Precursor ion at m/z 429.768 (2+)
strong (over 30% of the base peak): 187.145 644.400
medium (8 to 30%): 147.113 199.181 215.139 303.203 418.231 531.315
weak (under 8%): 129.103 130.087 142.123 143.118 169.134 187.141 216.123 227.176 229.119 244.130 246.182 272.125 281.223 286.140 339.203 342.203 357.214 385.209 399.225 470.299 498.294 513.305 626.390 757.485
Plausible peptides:
* DKILELK [weak, 40%]
* EVKIELK [very weak, 25%]
* something else [very weak, 35%]
The evidence is split between these peptides.
Measured neutral mass: 857.521 Da
Matched peaks (top candidate): 147.11 [y1], 244.13 [b2], 357.21 [b3], 470.30 [b4], 129.10 [y1-18], 130.09 [y1-17], 339.20 [b3-18]

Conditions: The study's record names Sulfurospirillum multivorans and Sulfurospirillum cavolei NBRC 109482. Cells lysed by bead mill; crude extract run briefly into SDS gel, band excised, reduced, alkylated, trypsin digested, ZipTip desalted; nano-LC C18 90 min gradient, Orbitrap Fusion DDA with HCD. The sample: material: cells; extract: crude extract, short SDS gel cleanup. The enzyme used for digestion was trypsin. Mass spectrometer Orbitrap Fusion, fragmentation HCD.